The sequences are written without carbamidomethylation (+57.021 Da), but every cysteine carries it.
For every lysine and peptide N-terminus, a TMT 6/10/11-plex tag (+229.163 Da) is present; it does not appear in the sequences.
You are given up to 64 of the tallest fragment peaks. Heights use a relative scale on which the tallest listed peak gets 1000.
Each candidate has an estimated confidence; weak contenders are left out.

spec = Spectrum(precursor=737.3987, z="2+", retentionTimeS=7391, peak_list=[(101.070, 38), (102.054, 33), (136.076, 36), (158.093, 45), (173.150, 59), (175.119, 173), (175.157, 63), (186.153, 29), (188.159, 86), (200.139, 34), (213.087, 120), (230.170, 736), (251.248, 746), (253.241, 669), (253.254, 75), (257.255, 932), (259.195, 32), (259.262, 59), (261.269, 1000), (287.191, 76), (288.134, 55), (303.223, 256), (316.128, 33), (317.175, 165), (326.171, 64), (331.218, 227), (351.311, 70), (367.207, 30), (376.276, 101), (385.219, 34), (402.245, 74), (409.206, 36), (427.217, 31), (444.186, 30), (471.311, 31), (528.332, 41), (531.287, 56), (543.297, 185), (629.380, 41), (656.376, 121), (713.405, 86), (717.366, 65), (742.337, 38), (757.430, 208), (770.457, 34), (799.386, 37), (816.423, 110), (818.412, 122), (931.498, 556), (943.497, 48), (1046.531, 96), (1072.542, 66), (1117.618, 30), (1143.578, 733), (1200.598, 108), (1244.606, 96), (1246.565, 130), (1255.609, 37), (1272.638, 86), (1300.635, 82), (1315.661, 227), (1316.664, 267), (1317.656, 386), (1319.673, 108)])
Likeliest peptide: TPDLTWEQVR
Reliability: almost certain, 99%
Not ruled out: none
PTMs: only the fixed ones | Chemical formula: C63[13C]4H105N16[15N]O20 | Explained intensity: 40% | Bonds covered: 9 of 9 | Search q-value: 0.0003 | Protein match: Adenosylhomocysteinase (MGAL_10B038663, A0A8B6G4Q1) | Protein positions: 617-626 | Organism: Mytilus galloprovincialis | Precursor neutral mass: 1472.783 Da | Order not shown by the fragments: none
Matched peaks:
101.07,immonium Q
102.05,immonium E
158.09,y1-NH3
175.12,y1
230.17,whole tag
303.22,a1
326.17,int(PDL)
331.22,b1
385.22,y3-NH3
402.25,y3
427.22,int(PDLT)
444.19,int(WEQ)
531.29,y4
543.30,b3
656.38,b4
717.37,y5
742.34,int(PDLTWE)
757.43,b5
818.41,y6
931.50,y7
943.50,b6
1046.53,y8
1072.54,b7
1143.58,y9
1200.60,b8

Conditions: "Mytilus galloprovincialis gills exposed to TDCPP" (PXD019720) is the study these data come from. Sample species: Mytilus galloprovincialis. The sample: run type: fraction series; material: gills; mixed conditions: control, solvent control (acetone) and TDCPP 10 µg/L at 7 and 28 days; extract: high pH reversed-phase peptide fraction; fraction: fraction 4. Protease used: trypsin. Which instrument? LTQ Orbitrap Elite.